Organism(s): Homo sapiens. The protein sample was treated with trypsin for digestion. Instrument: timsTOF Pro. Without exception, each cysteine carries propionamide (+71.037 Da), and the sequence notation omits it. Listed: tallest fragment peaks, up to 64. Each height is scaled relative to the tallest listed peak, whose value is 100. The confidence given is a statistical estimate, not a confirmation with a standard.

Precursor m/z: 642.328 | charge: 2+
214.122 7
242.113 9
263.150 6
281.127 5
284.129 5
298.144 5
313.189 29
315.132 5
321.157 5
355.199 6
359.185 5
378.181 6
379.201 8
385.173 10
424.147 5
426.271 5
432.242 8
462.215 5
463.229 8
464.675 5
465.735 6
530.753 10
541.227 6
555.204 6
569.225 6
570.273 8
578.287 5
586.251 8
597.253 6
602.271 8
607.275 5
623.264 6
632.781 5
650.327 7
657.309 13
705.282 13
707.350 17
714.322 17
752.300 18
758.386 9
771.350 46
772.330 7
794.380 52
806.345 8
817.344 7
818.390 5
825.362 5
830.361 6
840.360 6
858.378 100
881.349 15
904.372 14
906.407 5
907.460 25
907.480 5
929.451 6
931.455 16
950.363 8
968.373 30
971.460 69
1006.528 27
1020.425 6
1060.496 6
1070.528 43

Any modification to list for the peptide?
Yes, the peptide is modified: oxidation on M10.

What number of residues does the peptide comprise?
It contains 12 residues.

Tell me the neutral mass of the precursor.
First m/z − 1.00728, then × 2: 1282.641 Da.

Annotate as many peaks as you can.
| m/z | ion |
|---|---|
| 570.273 | y4 |
| 657.309 | y5 +S |
| 714.322 | y6 +G |
| 771.350 | y7 +G |
| 858.378 | y8 +S |
| 971.460 | y9 +L |
| 1070.528 | y10 +V |
| 214.122 | b2 +NV |
| 313.189 | b3 +V |
| 426.271 | b4 +L |
| 650.327 | y6-CH4SO |
| 707.350 | y7-CH4SO |
| 794.380 | y8-CH4SO |
| 840.360 | y8-H2O |
| 907.460 | y9-CH4SO |
| 1006.528 | y10-CH4SO |

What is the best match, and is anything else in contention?
NVVLSGGSTM[Oxidation]FR
Match probability: 0.99

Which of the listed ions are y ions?
y4, y5, y6, y7, y8, y9 and y10.